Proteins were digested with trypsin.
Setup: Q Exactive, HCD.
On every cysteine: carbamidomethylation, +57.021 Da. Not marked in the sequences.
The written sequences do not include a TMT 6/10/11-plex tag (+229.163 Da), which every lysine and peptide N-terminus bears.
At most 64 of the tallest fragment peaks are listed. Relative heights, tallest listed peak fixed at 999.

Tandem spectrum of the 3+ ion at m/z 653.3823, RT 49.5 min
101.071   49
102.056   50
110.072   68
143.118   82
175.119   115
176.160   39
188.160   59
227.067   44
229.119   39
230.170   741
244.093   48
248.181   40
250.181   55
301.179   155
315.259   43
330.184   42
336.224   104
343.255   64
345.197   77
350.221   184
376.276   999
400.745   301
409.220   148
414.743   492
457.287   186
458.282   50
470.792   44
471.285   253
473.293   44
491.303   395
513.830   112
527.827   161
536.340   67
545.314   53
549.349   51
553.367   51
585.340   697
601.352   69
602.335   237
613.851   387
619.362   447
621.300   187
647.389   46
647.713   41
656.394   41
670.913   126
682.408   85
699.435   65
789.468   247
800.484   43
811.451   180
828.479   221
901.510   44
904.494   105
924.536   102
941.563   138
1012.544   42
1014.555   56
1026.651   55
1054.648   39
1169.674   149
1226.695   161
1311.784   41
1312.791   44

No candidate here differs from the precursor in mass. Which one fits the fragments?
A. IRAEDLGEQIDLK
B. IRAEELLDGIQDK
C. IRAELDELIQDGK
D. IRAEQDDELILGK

IRAEELLDGIQDK, option B.

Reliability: high
Peak labels: 101.07 [Imm-Q] | 102.06 [Imm-E] | 229.12 [int LD] | 230.17 [cleaved tag] | 244.09 [int QD] | 250.18 [b2²⁺] | 301.18 [y3-H2O²⁺] | 315.26 [a1] | 343.26 [b1] | 350.22 [b4²⁺] | 376.28 [y1] | 414.74 [b5²⁺] | 471.29 [b6²⁺] | 473.29 [y2-H2O] | 491.30 [y2] | 527.83 [b7²⁺] | 553.37 [b3-NH3] | 585.34 [b8²⁺] | 601.35 [y3-H2O] | 602.34 [y3-NH3] | 613.85 [b9²⁺] | 619.36 [y3] | 647.71 [p-NH3³⁺] | 682.41 [b4-NH3] | 699.44 [b4] | 789.47 [y5] | 800.48 [a5] | 811.45 [b5-NH3] | 828.48 [b5] | 904.49 [y6] | 924.54 [b6-NH3] | 941.56 [b6] | 1026.65 [a7] | 1054.65 [b7] | 1169.67 [b8] | 1226.70 [b9]